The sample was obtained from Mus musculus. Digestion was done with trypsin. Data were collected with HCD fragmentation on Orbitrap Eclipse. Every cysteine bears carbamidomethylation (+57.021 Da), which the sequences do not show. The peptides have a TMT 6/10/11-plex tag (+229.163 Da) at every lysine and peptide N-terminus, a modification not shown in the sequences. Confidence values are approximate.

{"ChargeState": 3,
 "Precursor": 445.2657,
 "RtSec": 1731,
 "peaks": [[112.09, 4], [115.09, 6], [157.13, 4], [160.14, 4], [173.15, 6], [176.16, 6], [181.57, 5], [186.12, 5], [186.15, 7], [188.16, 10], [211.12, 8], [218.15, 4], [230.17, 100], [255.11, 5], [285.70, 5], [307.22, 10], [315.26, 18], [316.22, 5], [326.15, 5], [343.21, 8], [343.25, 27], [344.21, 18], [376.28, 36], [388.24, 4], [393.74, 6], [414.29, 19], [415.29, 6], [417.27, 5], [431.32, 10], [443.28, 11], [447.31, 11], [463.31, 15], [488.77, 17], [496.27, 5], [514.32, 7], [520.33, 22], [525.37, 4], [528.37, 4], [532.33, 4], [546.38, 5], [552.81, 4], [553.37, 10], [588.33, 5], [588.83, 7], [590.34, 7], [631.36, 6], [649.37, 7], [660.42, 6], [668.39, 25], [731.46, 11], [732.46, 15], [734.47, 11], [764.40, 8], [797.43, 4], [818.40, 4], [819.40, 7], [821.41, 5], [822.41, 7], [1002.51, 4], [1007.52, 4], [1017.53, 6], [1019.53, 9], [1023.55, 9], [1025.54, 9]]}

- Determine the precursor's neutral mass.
  The calculation (m/z − 1.00728) × 3 returns 1332.775 Da.

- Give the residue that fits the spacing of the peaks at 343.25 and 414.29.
  The spacing comes out at 71.04. That corresponds to alanine (A), residue mass 71.04.

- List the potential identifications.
  IARDEGSK
P(correct): 99%
Competing matches: none

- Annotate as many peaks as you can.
  y1 +K 376.28, y2 +S 463.31, y3 +G 520.33, y4 +E 649.37, y5 +D 764.40, y7^2 +AR 496.27, b1 +I 343.25, b2 +A 414.29, b3^2 +R 285.70, b4^2 +D 343.21, y4-18 631.36, b3-17 553.37, b4-17 668.39, b5-17 797.43, a1 315.26, imm. R-17 112.09, whole tag 230.17

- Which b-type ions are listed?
  b1, b2, b3 and b4.

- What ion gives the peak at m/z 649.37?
  m/z 649.37 corresponds to y4, i.e. the last 4 residues (EGSK), charge 1+.

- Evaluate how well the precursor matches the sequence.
  The computed m/z is 445.2662; the error is therefore -1.1 ppm.